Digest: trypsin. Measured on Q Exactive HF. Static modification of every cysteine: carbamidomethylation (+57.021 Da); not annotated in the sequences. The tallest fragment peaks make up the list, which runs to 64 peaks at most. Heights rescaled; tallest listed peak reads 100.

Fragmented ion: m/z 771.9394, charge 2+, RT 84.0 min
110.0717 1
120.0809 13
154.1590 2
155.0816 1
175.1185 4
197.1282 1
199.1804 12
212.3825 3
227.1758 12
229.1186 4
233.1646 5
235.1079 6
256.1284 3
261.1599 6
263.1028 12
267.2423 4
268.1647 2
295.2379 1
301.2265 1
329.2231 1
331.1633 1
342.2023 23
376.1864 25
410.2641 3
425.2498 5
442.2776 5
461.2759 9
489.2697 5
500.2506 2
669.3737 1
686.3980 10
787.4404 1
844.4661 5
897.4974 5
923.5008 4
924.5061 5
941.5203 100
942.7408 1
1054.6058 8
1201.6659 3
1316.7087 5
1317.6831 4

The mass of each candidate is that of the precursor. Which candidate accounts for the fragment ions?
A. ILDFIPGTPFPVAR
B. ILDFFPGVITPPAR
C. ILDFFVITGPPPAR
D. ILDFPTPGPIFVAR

A, that is, ILDFIPGTPFPVAR. Tally of matched b and y ions: 12 for A, 7 for B, 7 for C and 7 for D.

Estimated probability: 99%
Interpreted peaks: 120.0809 imm F, 155.0816 PG internal, 175.1185 y_1, 197.1282 PV internal, 199.1804 a_2, 227.1758 b_2, 229.1186 LD internal, 233.1646 FI-CO internal, 235.1079 DF-CO internal, 256.1284 PGT internal, 261.1599 FI internal, 263.1028 DF internal, 268.1647 IPG internal, 342.2023 b_3, 376.1864 LDF internal, 425.2498 y_4-NH3, 442.2776 y_4, 461.2759 a_4, 489.2697 b_4, 500.2506 PGTPF internal, 669.3737 y_6-NH3, 686.3980 y_6, 787.4404 y_7, 844.4661 y_8, 923.5008 y_9-H2O, 941.5203 y_9, 1054.6058 y_10, 1201.6659 y_11, 1316.7087 y_12